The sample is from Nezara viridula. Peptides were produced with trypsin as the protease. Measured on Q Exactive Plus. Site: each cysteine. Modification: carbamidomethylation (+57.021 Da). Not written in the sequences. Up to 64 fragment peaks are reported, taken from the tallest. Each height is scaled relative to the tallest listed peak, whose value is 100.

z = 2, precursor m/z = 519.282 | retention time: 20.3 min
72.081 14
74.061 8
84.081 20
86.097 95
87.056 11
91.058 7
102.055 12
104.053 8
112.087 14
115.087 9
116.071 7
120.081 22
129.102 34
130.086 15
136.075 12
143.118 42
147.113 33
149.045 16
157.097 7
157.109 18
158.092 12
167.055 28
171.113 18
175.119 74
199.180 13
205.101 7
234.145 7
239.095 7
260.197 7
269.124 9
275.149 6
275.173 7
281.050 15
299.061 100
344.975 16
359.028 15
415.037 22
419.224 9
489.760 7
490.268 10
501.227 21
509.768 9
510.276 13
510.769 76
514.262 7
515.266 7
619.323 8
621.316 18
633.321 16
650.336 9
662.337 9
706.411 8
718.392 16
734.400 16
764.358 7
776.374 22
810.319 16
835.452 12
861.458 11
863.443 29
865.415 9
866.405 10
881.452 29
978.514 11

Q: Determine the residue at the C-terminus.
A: That is arginine (R).

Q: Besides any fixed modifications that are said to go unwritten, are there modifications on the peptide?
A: None to report.

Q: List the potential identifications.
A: RYVAMLER [99%]

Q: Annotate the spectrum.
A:
72.081  Imm-V
86.097  Imm-L/I
102.055  Imm-E
104.053  Imm-M
112.087  Imm-R-NH3
136.075  Imm-Y
157.109  y1-H2O
158.092  y1-NH3
175.119  y1
510.276  precursor-H2O 2+
510.769  precursor-NH3 2+
619.323  y5
621.316  b5
706.411  a6
718.392  y6
734.400  b6
835.452  a7
863.443  b7
881.452  y7

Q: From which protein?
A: Large ribosomal subunit protein uL4 C-terminal domain-containing protein (NEZAVI_LOCUS934, A0A9P0E3P1), residues 370 to 377.

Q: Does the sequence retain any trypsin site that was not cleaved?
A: Yes, 1; the enzyme did not cut after R1.